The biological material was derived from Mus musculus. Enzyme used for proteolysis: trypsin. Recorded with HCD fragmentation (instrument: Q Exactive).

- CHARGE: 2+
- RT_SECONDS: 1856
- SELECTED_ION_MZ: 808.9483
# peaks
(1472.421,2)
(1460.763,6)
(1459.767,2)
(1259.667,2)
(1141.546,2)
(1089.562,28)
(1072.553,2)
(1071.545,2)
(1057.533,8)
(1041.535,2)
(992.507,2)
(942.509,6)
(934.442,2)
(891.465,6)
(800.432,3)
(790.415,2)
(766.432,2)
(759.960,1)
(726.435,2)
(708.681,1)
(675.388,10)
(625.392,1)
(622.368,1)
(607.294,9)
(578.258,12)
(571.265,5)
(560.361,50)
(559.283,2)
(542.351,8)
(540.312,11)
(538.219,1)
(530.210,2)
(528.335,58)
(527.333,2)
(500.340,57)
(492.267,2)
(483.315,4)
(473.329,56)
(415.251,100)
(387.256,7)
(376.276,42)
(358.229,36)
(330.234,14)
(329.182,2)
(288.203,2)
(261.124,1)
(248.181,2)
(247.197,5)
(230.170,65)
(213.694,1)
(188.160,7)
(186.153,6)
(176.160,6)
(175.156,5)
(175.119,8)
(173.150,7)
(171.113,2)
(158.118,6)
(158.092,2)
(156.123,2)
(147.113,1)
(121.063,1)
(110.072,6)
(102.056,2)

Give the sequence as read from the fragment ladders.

At charge 2+, a precursor m/z of 808.9483 gives a neutral mass of 1615.882 Da.

The y ladder begins at 19.018 (water plus a proton) and is read from the C-terminus:
y1 376.276: +357.258 = K(+229.16)
y2 473.329: +97.053 = P
y3 560.361: +87.032 = S
y4 675.388: +115.027 = D
y5 790.415: +115.027 = D
y6 891.465: +101.050 = T
y7 992.507: +101.042 = T
y8 1089.562: +97.055 = P
y10 1259.667: +170.105 = possibly A + V, or G + L/I (order not shown)
Spacing between the final y ion and MH+: 357.22 = Q with the terminal +229.16

The b-ion series, read from the N-terminus, with a start of 1.007 (one proton):
b1 358.229: +357.222 = Q with the terminal +229.16
b2 415.251: +57.022 = G
b3 528.335: +113.084 = L/I
b4 625.392: +97.057 = P
b5 726.435: +101.043 = T
b7 942.509: +216.074 = possibly D + T, or E + S (order not shown)
b8 1057.533: +115.024 = D
Mass difference, last b ion to MH+ minus H2O: 541.35 = residues left unassigned

The matched peptide is [+229.1629]-QGIPTTDDSPK[+229.1629], calculated mass 1615.882 Da. Telling L from I takes more than these masses.

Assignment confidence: firm, 99%
Fragment ions:
415.251,b2
230.170,cleaved tag
528.335,b3
500.340,a3
473.329,y2
560.361,y3
376.276,y1
358.229,b1
1089.562,y8
330.234,a1
675.388,y4
542.351,y3-18
1057.533,b8
387.256,a2
891.465,y6
942.509,b7
800.432,p-17^2+
992.507,y7
1259.667,y10
726.435,b5
790.415,y5
171.113,GI internal
1071.545,y8-18
530.210,PTTDD internal
625.392,b4